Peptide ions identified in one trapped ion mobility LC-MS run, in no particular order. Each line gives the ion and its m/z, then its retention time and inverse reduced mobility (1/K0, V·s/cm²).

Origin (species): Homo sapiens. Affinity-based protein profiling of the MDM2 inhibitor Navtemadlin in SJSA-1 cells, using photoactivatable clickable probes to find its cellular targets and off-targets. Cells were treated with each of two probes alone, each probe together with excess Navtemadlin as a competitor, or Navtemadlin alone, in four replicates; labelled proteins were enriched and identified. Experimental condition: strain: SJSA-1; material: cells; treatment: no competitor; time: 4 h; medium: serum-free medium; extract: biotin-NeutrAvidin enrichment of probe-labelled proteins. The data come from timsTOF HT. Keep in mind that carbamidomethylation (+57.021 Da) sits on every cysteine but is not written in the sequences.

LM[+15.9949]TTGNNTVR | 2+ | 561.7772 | 3.4 min | 0.895
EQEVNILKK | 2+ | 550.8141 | 6.1 min | 0.922
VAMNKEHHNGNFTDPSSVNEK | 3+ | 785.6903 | 4.8 min | 0.945
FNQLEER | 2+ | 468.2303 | 5.1 min | 0.862
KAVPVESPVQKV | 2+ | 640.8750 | 7.2 min | 1.001
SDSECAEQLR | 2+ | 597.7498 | 4.1 min | 0.906
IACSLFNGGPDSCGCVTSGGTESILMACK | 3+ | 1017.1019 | 16.1 min | 1.192
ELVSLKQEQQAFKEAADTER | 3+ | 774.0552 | 11.8 min | 1.017
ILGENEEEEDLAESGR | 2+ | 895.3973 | 9.2 min | 1.130
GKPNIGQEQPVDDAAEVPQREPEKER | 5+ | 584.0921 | 6.6 min | 0.911
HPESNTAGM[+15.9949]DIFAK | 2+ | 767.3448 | 6.8 min | 1.034
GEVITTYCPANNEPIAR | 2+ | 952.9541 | 9.4 min | 1.168
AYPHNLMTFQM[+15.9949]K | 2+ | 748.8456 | 8.3 min | 1.052
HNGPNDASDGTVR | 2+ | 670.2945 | 2.4 min | 0.928
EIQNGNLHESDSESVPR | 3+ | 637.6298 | 5.6 min | 0.917
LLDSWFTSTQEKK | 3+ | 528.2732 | 12.1 min | 0.875
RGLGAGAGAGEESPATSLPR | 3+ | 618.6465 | 7.7 min | 0.895
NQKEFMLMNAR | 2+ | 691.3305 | 8.2 min | 1.027
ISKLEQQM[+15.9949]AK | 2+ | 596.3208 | 2.9 min | 0.942
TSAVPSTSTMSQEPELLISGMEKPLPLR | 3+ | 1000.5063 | 18.9 min | 1.209
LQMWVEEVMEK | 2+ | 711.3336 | 17.4 min | 1.032
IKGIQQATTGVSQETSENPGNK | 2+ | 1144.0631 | 6.8 min | 1.267
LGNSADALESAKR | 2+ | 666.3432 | 5.3 min | 1.024
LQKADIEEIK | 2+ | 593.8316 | 6.8 min | 0.979
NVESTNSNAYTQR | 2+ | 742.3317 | 4.0 min | 0.999
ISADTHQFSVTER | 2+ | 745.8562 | 7.4 min | 1.037
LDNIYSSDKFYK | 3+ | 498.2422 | 9.1 min | 0.860
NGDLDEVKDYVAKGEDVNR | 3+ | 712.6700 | 10.9 min | 0.973
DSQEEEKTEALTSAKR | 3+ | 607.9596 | 4.6 min | 0.911
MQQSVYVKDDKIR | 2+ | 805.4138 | 5.7 min | 1.128
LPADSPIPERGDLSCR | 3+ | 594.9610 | 8.1 min | 0.913
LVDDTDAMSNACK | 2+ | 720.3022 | 6.3 min | 0.991
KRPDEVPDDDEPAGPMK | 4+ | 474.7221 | 5.6 min | 0.864
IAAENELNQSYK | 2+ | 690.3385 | 7.1 min | 0.995
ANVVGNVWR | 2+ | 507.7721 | 8.6 min | 0.865
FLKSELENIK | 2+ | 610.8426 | 8.2 min | 1.006
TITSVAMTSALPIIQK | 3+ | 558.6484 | 16.9 min | 0.943
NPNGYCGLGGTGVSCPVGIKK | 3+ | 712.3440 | 9.1 min | 1.033
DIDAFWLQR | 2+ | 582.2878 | 17.2 min | 0.911
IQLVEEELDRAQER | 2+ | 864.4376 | 9.5 min | 1.163
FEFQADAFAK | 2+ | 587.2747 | 13.3 min | 0.940
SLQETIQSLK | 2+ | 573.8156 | 10.1 min | 0.934
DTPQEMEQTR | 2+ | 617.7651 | 4.4 min | 0.917
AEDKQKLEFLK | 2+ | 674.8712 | 7.6 min | 1.039
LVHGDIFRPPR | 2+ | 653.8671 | 8.0 min | 1.011
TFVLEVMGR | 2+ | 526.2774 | 15.2 min | 0.882